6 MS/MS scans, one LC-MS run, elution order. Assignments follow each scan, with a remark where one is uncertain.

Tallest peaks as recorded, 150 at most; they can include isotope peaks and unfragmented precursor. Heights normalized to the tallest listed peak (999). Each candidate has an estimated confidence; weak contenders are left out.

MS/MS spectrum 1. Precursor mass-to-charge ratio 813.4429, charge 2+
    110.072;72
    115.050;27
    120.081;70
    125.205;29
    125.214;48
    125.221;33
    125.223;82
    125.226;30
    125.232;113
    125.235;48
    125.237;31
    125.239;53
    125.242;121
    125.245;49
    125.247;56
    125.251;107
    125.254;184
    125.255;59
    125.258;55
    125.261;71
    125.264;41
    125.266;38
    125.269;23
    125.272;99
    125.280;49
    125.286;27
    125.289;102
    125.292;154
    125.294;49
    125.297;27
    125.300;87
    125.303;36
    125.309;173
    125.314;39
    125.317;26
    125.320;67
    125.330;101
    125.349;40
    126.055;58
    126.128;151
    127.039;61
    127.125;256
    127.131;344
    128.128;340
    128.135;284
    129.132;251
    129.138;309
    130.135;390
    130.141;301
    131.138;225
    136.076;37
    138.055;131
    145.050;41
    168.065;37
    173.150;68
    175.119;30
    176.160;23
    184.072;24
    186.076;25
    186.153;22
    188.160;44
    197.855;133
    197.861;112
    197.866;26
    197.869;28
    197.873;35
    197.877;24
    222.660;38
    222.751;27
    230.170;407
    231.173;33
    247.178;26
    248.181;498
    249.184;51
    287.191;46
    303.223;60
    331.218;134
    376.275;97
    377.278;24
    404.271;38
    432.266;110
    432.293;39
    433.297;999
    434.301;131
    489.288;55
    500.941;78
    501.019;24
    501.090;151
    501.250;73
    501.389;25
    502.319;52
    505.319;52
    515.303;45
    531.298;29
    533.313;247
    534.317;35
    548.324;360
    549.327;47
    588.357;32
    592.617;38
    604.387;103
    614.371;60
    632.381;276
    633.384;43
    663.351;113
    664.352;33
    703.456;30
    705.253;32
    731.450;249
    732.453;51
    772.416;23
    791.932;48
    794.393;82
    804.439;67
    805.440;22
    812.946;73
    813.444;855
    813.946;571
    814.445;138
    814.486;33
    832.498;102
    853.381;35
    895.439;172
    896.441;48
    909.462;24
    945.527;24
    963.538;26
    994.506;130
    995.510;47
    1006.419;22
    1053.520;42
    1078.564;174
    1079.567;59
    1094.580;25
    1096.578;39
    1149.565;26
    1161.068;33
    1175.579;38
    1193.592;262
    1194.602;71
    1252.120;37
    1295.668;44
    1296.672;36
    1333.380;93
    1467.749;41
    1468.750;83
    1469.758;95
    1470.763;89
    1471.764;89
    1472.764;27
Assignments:
433.297	y2
813.444	prec++
813.946	prec++ M+1
230.170	whole tag
130.135	reporter
548.324	y3
127.131	reporter
128.128	reporter
129.138	reporter
130.141	reporter
128.135	reporter
632.381	b4
1193.592	b9
127.125	reporter
129.132	reporter
731.450	b5
533.313	b3
131.138	reporter
1078.564	b8
895.439	y6
126.128	reporter
814.445	prec++ M+2
331.218	b1
434.301	y2 M+1
994.506	y7
663.351	y4
432.266	b2
604.387	a4
832.498	b6
376.275	y1
794.393	y5
1194.602	b9 M+1
804.439	prec-H2O++
614.371	b4-H2O
303.223	a1
1079.567	b8 M+1
505.319	a3
732.453	b5 M+1
896.441	y6 M+1
549.327	y3 M+1
995.510	y7 M+1
515.303	b3-H2O
1295.668	y10
633.384	b4 M+1
1175.579	b9-H2O
404.271	a2
1296.672	y10 M+1
534.317	b3 M+1
664.352	y4 M+1
231.173	whole tag M+1
703.456	a5
531.298	y3-NH3
963.538	b7
945.527	b7-H2O
377.278	y1 M+1
Putative peptide: [TMT6plex]-TTTVVTMDN[Deamidated]GK[TMT6plex] (secure, 99%)
Calculated monoisotopic mass: 1624.8748 Da | Share of listed intensity explained: 63% | Bonds covered: 10 of 10 | Order not fixed by the main ion series: none

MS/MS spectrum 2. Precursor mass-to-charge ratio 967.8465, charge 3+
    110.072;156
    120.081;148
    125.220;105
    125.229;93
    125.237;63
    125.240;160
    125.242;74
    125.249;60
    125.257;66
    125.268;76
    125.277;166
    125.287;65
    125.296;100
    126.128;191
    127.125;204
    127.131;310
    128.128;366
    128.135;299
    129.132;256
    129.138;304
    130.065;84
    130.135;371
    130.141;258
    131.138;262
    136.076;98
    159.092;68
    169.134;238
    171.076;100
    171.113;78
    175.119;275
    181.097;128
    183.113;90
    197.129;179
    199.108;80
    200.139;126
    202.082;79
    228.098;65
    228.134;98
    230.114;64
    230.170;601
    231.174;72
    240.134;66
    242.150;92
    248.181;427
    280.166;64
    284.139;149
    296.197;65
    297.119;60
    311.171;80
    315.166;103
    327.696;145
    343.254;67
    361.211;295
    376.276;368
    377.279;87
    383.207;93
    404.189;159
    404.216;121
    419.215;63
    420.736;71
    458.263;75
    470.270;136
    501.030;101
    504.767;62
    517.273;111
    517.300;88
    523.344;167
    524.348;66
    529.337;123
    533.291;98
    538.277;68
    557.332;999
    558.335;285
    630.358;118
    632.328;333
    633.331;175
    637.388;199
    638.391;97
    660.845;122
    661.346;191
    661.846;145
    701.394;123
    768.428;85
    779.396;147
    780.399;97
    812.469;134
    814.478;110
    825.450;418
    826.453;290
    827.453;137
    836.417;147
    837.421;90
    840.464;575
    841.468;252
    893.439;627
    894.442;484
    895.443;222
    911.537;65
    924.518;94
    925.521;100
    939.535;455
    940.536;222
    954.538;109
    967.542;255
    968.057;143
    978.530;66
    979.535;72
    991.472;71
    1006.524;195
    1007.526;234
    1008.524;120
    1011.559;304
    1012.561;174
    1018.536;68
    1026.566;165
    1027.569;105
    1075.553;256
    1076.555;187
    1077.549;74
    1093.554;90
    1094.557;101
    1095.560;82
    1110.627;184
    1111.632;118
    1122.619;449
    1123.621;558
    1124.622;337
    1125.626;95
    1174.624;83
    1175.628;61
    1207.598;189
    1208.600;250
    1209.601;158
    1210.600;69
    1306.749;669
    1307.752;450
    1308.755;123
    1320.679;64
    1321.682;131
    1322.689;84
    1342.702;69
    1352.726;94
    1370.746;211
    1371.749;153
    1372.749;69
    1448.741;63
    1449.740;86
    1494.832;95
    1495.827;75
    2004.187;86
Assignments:
557.332	b3
1306.749	y13-CH4SO
230.170	whole tag
840.464	b5
939.535	b6
1307.752	y13-CH4SO M+1
130.135	reporter
128.128	reporter
127.131	reporter
129.138	reporter
1011.559	y10-CH4SO
128.135	reporter
361.211	b1
558.335	b3 M+1
175.119	y1
131.138	reporter
130.141	reporter
1075.553	y10
129.132	reporter
841.468	b5 M+1
940.536	b6 M+1
1370.746	y13
127.125	reporter
126.128	reporter
1076.555	y10 M+1
1110.627	y11-CH4SO
1012.561	y10-CH4SO M+1
1026.566	b7
404.189	y3
1371.749	y13 M+1
812.469	a5
701.394	y6
529.337	a3
1308.755	y13-CH4SO M+2
1111.632	y11-CH4SO M+1
630.358	y5
517.273	y4
814.478	y7
954.538	y9-CH4SO
1027.569	b7 M+1
1494.832	y15-CH4SO
1352.726	y13-H2O
383.207	VPW internal
1174.624	y11
458.263	b2
1495.827	y15-CH4SO M+1
1077.549	y10 M+2
231.174	whole tag M+1
1342.702	b11
1372.749	y13 M+2
538.277	y10++
159.092	imm. W
1018.536	y9
296.197	PVV internal
911.537	a6
1175.628	y11 M+1
Putative peptide: [TMT6plex]-MPVPWVSGTSASTPVVGGM[Oxidation]LALINDR selected as M+1 (secure, 99%)
Calculated monoisotopic mass: 2899.5139 Da | Share of listed intensity explained: 47% | Bonds covered: 17 of 25 | Order not fixed by the main ion series: P4-W5, G8-A11, S12-T13, P14-V15, G18-M19, N24-D25

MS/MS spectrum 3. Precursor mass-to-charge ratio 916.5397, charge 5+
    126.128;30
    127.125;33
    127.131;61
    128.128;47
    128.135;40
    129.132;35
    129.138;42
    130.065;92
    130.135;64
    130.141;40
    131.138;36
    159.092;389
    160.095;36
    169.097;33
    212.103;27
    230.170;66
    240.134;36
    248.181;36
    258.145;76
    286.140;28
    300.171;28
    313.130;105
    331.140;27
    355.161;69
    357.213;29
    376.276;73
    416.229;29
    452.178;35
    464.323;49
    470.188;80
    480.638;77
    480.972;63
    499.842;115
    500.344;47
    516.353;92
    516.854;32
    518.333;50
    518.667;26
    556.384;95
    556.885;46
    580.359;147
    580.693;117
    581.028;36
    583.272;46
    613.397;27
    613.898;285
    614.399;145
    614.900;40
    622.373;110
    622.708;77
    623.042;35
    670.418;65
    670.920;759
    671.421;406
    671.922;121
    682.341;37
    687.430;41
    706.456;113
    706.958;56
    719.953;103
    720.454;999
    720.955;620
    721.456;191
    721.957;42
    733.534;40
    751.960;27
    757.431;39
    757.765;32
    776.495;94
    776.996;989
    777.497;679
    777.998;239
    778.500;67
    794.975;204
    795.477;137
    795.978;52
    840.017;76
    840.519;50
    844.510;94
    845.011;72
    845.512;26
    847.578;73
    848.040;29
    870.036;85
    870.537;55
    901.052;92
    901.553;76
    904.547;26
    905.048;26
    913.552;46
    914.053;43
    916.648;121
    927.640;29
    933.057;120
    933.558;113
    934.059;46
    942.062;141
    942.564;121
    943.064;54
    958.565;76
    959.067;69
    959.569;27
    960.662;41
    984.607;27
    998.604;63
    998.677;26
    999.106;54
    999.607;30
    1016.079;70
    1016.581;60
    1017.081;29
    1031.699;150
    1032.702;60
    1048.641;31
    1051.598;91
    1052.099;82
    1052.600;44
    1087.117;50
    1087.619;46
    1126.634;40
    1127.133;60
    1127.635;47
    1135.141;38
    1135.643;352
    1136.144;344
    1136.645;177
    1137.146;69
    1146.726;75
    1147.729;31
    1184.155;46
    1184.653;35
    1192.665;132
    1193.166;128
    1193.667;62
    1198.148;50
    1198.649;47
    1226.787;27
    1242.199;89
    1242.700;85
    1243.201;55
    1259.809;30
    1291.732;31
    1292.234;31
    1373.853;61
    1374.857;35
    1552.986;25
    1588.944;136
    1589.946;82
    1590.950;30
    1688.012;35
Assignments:
720.454	b10++
776.996	b11++
670.920	b9++
777.497	b11++ M+1
720.955	b10++ M+1
671.421	b9++ M+1
159.092	imm. W
1135.643	y17++
1136.144	y17++ M+1
613.898	b8++
777.998	b11++ M+2
794.975	y10++
721.456	b10++ M+2
1136.645	y17++ M+2
1031.699	y5
614.399	b8++ M+1
942.062	b14++
795.477	y10++ M+1
1588.944	y10
1192.665	y18++
1193.166	y18++ M+1
671.922	b9++ M+2
942.564	b14++ M+1
933.057	b14-H2O++
499.842	b6++
933.558	b14-H2O++ M+1
313.130	WSG-H2O internal
556.384	b7++
844.510	y11++
516.353	y5++
901.052	y12++
1051.598	y15++
1242.199	y19++
1242.700	y19++ M+1
870.036	b12++
1589.946	y10 M+1
1052.099	y15++ M+1
470.188	PAADD internal
258.145	SGL internal
958.565	y13++
901.553	y12++ M+1
1146.726	y6
376.276	y1
847.578	y3
845.011	y11++ M+1
1016.079	y14++
1137.146	y17++ M+3
959.067	y13++ M+1
355.161	PAAD internal
778.500	b11++ M+3
230.170	whole tag
130.135	reporter
998.604	b15++
1193.667	y18++ M+2
1373.853	y8
127.131	reporter
1016.581	y14++ M+1
1032.702	y5 M+1
1127.133	y17-H2O++ M+1
1243.201	y19++ M+2
870.537	b12++ M+1
943.064	b14++ M+2
999.106	b15++ M+1
795.978	y10++ M+2
1087.117	y16++
464.323	b5++
1127.635	y17-H2O++ M+2
128.128	reporter
500.344	b6++ M+1
556.885	b7++ M+1
1087.619	y16++ M+1
934.059	b14-H2O++ M+2
913.552	b13++
1184.155	y18-NH3++
583.272	PAADDL internal
1052.600	y15++ M+2
914.053	b13++ M+1
129.138	reporter
721.957	b10++ M+3
960.662	y4
687.430	y8++
128.135	reporter
1126.634	y17-H2O++
130.141	reporter
733.534	y2
614.900	b8++ M+2
757.431	y17+++
160.095	imm. W M+1
131.138	reporter
240.134	PAA internal
1184.653	y18-NH3++ M+1
1688.012	y11
129.132	reporter
1374.857	y8 M+1
127.125	reporter
169.097	PA internal
516.854	y5++ M+1
757.765	y17+++ M+1
1292.234	y20++ M+1
1291.732	y20++
1147.729	y6 M+1
1590.950	y10 M+2
126.128	reporter
1259.809	y7
999.607	b15++ M+2
927.640	b5
357.213	SGLV internal
1017.081	y14++ M+2
300.171	LW internal
212.103	NP internal
331.140	WSG internal
959.569	y13++ M+2
1226.787	b8
998.677	b6
904.547	b13-H2O++
845.512	y11++ M+2
905.048	b13-H2O++ M+1
1552.986	b11
Putative peptide: [TMT6plex]-K[TMT6plex]GGIIAIDNVLWSGLVVNPAADDLVSQNLDALNK[TMT6plex]K[TMT6plex] selected as M+1 (secure, 99%)
Calculated monoisotopic mass: 4576.6404 Da | Share of listed intensity explained: 87% | Bonds covered: 29 of 34 | Order not fixed by the main ion series: K1-I5, S26-Q27

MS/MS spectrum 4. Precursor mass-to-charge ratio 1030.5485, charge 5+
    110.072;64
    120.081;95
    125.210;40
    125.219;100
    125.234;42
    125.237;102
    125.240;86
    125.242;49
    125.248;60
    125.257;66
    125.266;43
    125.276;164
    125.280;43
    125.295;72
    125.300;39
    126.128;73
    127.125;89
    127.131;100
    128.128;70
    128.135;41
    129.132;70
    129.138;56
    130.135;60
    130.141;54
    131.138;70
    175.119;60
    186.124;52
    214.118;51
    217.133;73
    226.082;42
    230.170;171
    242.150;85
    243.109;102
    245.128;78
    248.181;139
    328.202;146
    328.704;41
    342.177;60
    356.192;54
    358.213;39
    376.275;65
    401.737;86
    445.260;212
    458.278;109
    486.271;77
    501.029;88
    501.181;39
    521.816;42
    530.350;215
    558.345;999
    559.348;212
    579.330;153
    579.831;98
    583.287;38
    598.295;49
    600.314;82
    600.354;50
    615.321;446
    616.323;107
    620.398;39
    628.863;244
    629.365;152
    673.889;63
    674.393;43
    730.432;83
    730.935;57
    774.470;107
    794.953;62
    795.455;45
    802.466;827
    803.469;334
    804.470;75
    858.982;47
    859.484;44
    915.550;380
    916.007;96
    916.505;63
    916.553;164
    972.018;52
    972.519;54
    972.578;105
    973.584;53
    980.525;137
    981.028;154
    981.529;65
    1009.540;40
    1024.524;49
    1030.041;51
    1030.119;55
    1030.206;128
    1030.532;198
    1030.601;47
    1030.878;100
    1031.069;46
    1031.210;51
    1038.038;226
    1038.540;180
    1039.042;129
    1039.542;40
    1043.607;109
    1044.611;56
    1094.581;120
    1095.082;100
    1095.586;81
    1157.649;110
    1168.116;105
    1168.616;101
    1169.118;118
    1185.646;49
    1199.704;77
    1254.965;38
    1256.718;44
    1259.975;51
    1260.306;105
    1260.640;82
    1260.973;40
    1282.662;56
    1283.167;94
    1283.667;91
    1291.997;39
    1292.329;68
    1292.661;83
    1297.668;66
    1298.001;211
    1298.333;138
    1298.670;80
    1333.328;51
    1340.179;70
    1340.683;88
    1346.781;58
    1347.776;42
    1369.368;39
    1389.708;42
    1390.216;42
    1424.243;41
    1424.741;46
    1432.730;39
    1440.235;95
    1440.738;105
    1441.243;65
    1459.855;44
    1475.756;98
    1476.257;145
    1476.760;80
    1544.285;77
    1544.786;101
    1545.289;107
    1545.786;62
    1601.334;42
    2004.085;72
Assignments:
558.345	b3
802.466	b5
615.321	y5
915.550	b6
803.469	b5 M+1
1038.038	y15++
530.350	a3
445.260	b2
559.348	b3 M+1
1298.001	y31+++ M+1
1038.540	y15++ M+1
230.170	whole tag
916.553	b6 M+1
981.028	y14++ M+1
1476.257	y23++ M+1
1298.333	y31+++ M+2
980.525	y14++
1039.042	y15++ M+2
1094.581	y16++
1169.118	y17++ M+2
1157.649	b8
1043.607	b7
1545.289	y24++ M+2
616.323	y5 M+1
774.470	a5
1168.116	y17++
1440.738	y22++ M+1
972.578	y6
1260.306	y30+++ M+1
243.109	QN internal
1168.616	y17++ M+1
1544.786	y24++ M+1
127.131	reporter
1095.082	y16++ M+1
1475.756	y23++
916.007	y13++
1440.235	y22++
120.081	imm. F
1283.167	y19++ M+1
1283.667	y19++ M+2
127.125	reporter
1340.683	y20++ M+1
242.150	LQ internal
730.432	y10++
600.314	PFLQN internal
1260.640	y30+++ M+2
1095.586	y16++ M+2
1298.670	y31+++ M+3
1476.760	y23++ M+2
245.128	PF internal
486.271	PFLQ internal
1544.285	y24++
1199.704	y8
804.470	b5 M+2
126.128	reporter
217.133	PF-CO internal
128.128	reporter
1340.179	y20++
129.132	reporter
131.138	reporter
1297.668	y31+++
981.529	y14++ M+2
1441.243	y22++ M+2
110.072	imm. H
916.505	y13++ M+1
673.889	y9++
1545.786	y24++ M+3
794.953	y11++
342.177	QNV internal
130.135	reporter
175.119	y1
1346.781	y9
730.935	y10++ M+1
1282.662	y19++
129.138	reporter
1044.611	b7 M+1
972.519	y14-NH3++ M+1
130.141	reporter
356.192	LQN internal
973.584	y6 M+1
186.124	NV-CO internal
972.018	y14-NH3++
1259.975	y30+++
214.118	NV internal
600.354	y8++
598.295	y5-NH3
858.982	y12++
795.455	y11++ M+1
859.484	y12++ M+1
1256.718	b9
1459.855	y10
674.393	y9++ M+1
1347.776	y9 M+1
1390.216	y21++ M+1
1389.708	y21++
128.135	reporter
1260.973	y30+++ M+3
1039.542	y15++ M+3
358.213	IPF internal
Putative peptide: [TMT6plex]-TNIPFLQNVLSNTQFLHATVDTQFIDENQELFNLK[TMT6plex]PTQNR selected as M+2 (favoured, 75%); else [TMT6plex]-TNIPFLQNVLSN[Deamidated]TQFLHATVDTQFIDENQELFNLK[TMT6plex]PTQNR selected as M+1 (outside chance, 20%)
Deamidation and a 13C precursor both add about 1 Da.

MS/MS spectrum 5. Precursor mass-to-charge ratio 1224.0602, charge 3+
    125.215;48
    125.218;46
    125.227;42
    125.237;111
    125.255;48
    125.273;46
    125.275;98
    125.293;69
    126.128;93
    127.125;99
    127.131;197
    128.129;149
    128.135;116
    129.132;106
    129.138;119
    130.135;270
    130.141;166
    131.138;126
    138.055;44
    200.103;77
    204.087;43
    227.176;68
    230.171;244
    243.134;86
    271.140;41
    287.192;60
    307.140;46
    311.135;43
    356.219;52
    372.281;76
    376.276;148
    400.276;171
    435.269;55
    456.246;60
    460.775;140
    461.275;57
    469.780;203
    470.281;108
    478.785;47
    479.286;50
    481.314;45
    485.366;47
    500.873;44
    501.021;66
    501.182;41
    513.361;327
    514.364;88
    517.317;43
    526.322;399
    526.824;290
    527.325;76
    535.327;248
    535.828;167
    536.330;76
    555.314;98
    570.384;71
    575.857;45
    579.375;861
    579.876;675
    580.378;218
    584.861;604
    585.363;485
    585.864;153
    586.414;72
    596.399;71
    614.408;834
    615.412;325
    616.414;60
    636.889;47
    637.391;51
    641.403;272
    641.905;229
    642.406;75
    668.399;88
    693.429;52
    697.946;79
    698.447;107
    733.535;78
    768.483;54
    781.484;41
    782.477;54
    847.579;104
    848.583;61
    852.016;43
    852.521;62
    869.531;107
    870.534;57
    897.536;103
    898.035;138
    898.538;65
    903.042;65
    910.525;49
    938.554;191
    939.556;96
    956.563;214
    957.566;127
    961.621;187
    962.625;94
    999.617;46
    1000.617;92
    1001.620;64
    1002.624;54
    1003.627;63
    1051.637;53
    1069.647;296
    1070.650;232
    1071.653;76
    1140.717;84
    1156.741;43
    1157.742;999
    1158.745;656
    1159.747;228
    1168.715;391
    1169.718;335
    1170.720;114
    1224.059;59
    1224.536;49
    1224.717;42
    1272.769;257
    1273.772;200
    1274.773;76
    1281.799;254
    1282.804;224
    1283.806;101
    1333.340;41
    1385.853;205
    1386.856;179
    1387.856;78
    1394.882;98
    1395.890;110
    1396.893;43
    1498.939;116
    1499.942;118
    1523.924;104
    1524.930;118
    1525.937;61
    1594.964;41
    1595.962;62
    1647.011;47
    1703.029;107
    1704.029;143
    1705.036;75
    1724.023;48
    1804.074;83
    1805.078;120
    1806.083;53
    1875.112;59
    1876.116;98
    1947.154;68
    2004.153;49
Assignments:
1157.742	y6
579.375	y6++
614.408	b4
579.876	y6++ M+1
1158.745	y6 M+1
1168.715	b10
1169.718	b10 M+1
513.361	b3
615.412	b4 M+1
1069.647	b9
130.135	reporter
1272.769	y7
1281.799	b11
230.171	whole tag
1070.650	b9 M+1
1159.747	y6 M+2
1282.804	b11 M+1
580.378	y6++ M+2
956.563	b8
1385.853	y8
1273.772	y7 M+1
127.131	reporter
938.554	b8-H2O
961.621	y4
1386.856	y8 M+1
400.276	b2
130.141	reporter
128.129	reporter
376.276	y1
1704.029	y11 M+1
957.566	b8 M+1
131.138	reporter
1805.078	y12 M+1
129.138	reporter
1524.930	b13 M+1
1499.942	y9 M+1
1498.939	y9
128.135	reporter
1170.720	b10 M+2
1395.890	b12 M+1
869.531	b7
1703.029	y11
129.132	reporter
1523.924	b13
847.579	y3
1283.806	b11 M+2
127.125	reporter
1876.116	y13 M+1
555.314	PGTSLV internal
1394.882	b12
939.556	b8-H2O M+1
962.625	y4 M+1
126.128	reporter
514.364	b3 M+1
243.134	LE internal
1140.717	y6-NH3
1804.074	y12
733.535	y2
1387.856	y8 M+2
200.103	AQ internal
372.281	a2
1071.653	b9 M+2
1274.773	y7 M+2
1705.036	y11 M+2
586.414	a4
596.399	b4-H2O
227.176	LL internal
852.521	y11++ M+1
1595.962	b14 M+1
848.583	y3 M+1
1525.937	b13 M+2
456.246	PGTSL internal
287.192	b1
616.414	b4 M+2
1875.112	y13
870.534	b7 M+1
768.483	b6
782.477	PVNNK[TMT6plex] internal
1051.637	b9-H2O
1806.083	y12 M+2
356.219	LLE internal
693.429	y8++
637.391	y7++ M+1
485.366	a3
636.889	y7++
481.314	y4++
852.016	y11++
1396.893	b12 M+2
1594.964	b14
271.140	AQA internal
Putative peptide: [TMT6plex]-GLLTPGTSLVLLEAQAATGFIIDPVNNK[TMT6plex]K[TMT6plex] selected as M+2 (secure, 98%)
Calculated monoisotopic mass: 3667.1533 Da | Share of listed intensity explained: 70% | Bonds covered: 24 of 28 | Order not fixed by the main ion series: P5-G6, Q15-A16, G19-F20, P24-V25

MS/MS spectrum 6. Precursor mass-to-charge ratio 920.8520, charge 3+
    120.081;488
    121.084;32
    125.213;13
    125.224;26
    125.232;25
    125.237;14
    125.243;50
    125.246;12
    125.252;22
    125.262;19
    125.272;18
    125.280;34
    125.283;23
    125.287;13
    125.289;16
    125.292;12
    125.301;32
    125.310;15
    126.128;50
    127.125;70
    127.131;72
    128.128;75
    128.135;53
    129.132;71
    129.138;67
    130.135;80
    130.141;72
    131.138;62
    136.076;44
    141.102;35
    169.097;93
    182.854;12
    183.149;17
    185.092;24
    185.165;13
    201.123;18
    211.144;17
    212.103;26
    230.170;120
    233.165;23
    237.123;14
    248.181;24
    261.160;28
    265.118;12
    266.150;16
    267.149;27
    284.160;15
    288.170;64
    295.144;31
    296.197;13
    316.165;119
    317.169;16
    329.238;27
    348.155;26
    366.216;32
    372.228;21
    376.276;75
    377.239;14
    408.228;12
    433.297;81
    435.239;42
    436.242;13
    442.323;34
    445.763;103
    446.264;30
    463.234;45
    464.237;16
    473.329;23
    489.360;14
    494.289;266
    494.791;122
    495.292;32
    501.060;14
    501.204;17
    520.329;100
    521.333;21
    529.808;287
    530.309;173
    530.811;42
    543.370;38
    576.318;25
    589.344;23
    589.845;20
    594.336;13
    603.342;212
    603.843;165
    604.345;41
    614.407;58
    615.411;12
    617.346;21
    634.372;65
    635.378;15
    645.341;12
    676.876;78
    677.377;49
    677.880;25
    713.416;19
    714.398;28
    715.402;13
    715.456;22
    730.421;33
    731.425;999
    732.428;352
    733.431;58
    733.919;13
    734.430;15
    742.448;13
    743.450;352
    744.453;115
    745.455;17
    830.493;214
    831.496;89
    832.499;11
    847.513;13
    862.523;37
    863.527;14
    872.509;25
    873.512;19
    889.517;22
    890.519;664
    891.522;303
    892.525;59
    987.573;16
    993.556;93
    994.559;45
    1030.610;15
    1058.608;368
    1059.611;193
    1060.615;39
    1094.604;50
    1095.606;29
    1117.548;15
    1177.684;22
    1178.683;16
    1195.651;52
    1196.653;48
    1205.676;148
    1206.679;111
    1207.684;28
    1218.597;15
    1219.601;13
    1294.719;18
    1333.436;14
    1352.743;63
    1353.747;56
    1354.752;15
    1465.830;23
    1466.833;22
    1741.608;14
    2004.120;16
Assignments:
731.425	y5
890.519	b6
120.081	imm. F
1058.608	b8
732.428	y5 M+1
743.450	b5
891.522	b6 M+1
830.493	y6
1059.611	b8 M+1
1205.676	b9
230.170	whole tag
316.165	FPA internal
744.453	b5 M+1
1206.679	b9 M+1
520.329	y3
993.556	y7
169.097	PA internal
831.496	y6 M+1
433.297	y2
130.135	reporter
128.128	reporter
376.276	y1
130.141	reporter
127.131	reporter
129.132	reporter
127.125	reporter
129.138	reporter
634.372	y4
1352.743	b10
131.138	reporter
892.525	b6 M+2
614.407	b4
733.431	y5 M+2
1353.747	b10 M+1
128.135	reporter
1195.651	y9
126.128	reporter
1094.604	y8
1196.653	y9 M+1
994.559	y7 M+1
463.234	FPAF internal
136.076	imm. Y
1060.615	b8 M+2
543.370	b3
862.523	a6
141.102	PA-CO internal
442.323	b2
121.084	imm. F M+1
366.216	y5++
295.144	FF internal
1095.606	y8 M+1
261.160	FL internal
714.398	y5-NH3
1207.684	b9 M+2
329.238	b1
267.149	FF-CO internal
348.155	AEF internal
212.103	PN internal
576.318	PAFFL internal
872.509	b6-H2O
1465.830	b11
233.165	FL-CO internal
715.456	a5
1177.684	a9
1466.833	b11 M+1
617.346	y4-NH3
521.333	y3 M+1
713.416	y5-H2O
873.512	b6-H2O M+1
201.123	VT internal
1294.719	y10
745.455	b5 M+2
317.169	FPA internal M+1
1178.683	a9 M+1
987.573	b7
464.237	FPAF internal M+1
1030.610	a8
734.430	y5 M+3
635.378	y4 M+1
1354.752	b10 M+2
237.123	TY-CO internal
863.527	a6 M+1
715.402	y5-NH3 M+1
265.118	TY internal
615.411	b4 M+1
408.228	FFL internal
832.499	y6 M+2
Putative peptide: [TMT6plex]-VITAEFPAFFLVTTYVPNSGK[TMT6plex] selected as M+1 (secure, 99%)
Calculated monoisotopic mass: 2758.5351 Da | Share of listed intensity explained: 74% | Bonds covered: 20 of 20 | Order not fixed by the main ion series: none

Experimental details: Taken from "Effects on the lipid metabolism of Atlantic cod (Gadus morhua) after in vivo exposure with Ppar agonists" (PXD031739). Sampled organism(s): Gadus morhua. Experimental condition: material: liver. Proteins were digested with trypsin. Recorded with HCD fragmentation (instrument: Q Exactive).